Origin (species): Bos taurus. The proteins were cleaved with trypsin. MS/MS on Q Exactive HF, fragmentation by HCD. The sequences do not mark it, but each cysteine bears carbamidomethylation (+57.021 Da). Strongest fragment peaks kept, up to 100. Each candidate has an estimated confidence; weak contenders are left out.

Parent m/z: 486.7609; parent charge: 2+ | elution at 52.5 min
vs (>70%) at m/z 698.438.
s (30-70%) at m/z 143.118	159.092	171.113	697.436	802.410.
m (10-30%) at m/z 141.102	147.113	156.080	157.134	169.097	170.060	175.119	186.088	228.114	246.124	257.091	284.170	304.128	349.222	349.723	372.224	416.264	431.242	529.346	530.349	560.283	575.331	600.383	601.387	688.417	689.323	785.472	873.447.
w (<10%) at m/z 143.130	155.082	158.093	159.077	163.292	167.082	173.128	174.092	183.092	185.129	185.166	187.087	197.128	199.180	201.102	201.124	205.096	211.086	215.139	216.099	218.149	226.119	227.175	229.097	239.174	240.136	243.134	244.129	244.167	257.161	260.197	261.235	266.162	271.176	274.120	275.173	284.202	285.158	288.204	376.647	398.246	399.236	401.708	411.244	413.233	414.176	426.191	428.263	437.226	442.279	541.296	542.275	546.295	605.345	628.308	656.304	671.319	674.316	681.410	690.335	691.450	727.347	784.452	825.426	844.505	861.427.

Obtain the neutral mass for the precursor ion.
In daltons, 971.507, from (m/z − 1.00728) × 2.

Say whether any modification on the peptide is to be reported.
Negative.

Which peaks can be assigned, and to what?
143.12 a2, 147.11 y1, 171.11 b2, 266.16 y2-H2O, 284.17 y2, 284.20 b3, 401.71 y6^2+, 413.23 b4, 414.18 int. EFH, 431.24 y3, 437.23 y7^2+, 542.28 b5, 560.28 y4, 671.32 y5-H2O, 689.32 y5, 802.41 y6, 873.45 y7

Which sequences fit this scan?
{"VALEEFHK": 0.99}